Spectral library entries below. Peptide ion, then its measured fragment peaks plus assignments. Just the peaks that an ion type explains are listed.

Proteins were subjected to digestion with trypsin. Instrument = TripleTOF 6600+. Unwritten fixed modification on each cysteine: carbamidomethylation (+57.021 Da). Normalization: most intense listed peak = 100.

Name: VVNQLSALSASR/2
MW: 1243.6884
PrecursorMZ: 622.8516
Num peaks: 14
171.148 15 a(2)
201.124 10 int(LS)
243.109 15 int(NQ)
313.191 20 b(3)
420.219 30 y(4)
441.254 20 b(4)
533.308 10 y(5)
537.312 10 b(5)-NH3
604.336 15 y(6)
614.331 20 parent-NH3++
691.367 100 y(7)
804.463 55 y(8)
932.528 15 y(9)
1046.586 20 y(10)
P(correct): 99%

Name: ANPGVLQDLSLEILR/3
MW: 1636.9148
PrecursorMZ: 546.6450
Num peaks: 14
169.059 4 b(2)-NH3
340.166 8 b(4)
401.280 13 y(3)
439.229 8 b(5)
530.326 40 y(4)
535.278 13 b(6)-NH3
552.315 8 b(6)
610.317 38 int(PGVLQD)
643.416 26 y(5)
726.934 17 y(13)++
730.447 100 y(6)
795.400 25 b(8)
958.567 21 y(8)
1298.776 4 y(11)
P(correct): 99%

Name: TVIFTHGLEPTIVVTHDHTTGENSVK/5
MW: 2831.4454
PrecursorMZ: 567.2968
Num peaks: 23
110.070 5 immonium H
129.102 6 y(1)-H2O
147.113 7 y(1)
173.128 100 a(2)
201.123 32 b(2)
239.114 5 int(TH)
499.264 6 int(IFTH)
633.318 7 y(6)
646.348 6 b(12)-H2O++
712.839 17 y(13)++
734.369 8 y(7)
762.377 31 y(14)++
835.413 9 y(8)
869.439 6 y(16)++
972.473 10 y(9)
998.529 11 b(9)
1087.505 11 y(10)
1178.620 7 b(11)-H2O
1224.556 8 y(11)
1325.603 31 y(12)
1406.661 6 y(13)-H2O
1505.737 6 y(14)-H2O
1636.824 27 y(15)
P(correct): 99%